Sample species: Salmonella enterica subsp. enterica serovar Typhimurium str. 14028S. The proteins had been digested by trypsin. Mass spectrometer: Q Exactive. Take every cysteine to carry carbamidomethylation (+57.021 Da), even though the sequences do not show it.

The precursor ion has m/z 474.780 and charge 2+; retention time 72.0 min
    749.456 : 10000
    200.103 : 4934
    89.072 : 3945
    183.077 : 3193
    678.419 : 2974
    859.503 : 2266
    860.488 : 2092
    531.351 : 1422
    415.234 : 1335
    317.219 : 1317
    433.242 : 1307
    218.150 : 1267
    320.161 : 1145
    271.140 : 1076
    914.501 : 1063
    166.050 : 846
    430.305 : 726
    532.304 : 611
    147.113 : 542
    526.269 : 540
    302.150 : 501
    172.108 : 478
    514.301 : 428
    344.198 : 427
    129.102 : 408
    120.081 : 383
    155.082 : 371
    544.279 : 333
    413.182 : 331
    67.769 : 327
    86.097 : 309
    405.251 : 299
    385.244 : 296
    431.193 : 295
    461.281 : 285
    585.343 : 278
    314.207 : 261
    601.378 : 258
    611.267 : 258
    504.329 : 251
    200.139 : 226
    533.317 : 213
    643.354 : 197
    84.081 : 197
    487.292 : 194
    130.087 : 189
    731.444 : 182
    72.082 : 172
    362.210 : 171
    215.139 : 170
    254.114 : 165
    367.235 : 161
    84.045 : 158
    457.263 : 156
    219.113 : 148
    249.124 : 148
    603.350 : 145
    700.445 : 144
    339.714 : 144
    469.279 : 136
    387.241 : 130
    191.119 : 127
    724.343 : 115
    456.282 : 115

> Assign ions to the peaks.
749.456  y(7)
200.103  b(2)
183.077  b(2)-NH3
678.419  y(6)
859.503  y(8)-H2O
860.488  y(8)-NH3
531.351  y(5)
317.219  y(3)
433.242  internal AFTL
218.150  y(2)
320.161  internal AFT
271.140  b(3)
430.305  y(4)
147.113  y(1)
302.150  internal AFT-H2O
172.108  a(2)
344.198  internal FTL-H2O
129.102  y(1)-H2O
120.081  imm F
86.097  imm L/I
385.244  internal TLVA
314.207  internal TLV
200.139  y(2)-H2O
84.081  imm K-NH3
130.087  y(1)-NH3
731.444  y(7)-H2O
72.082  imm V
362.210  internal FTL
215.139  internal TL
254.114  b(3)-NH3
84.045  imm Q-NH3
219.113  internal AF
249.124  internal FT
339.714  y(6)^2
191.119  internal AF-CO

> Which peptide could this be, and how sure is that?
AQAFTLVAK, almost certain

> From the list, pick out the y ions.
y1, y2, y3, y4, y5, y6 and y7.

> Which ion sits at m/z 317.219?
m/z 317.219 is identified as y(3), representing the last 3 residues (VAK), charge 1+.

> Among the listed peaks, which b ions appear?
b2 and b3.

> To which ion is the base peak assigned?
Ion y(7) is the peak at m/z 749.456: the last 7 residues (AFTLVAK), charge 1+.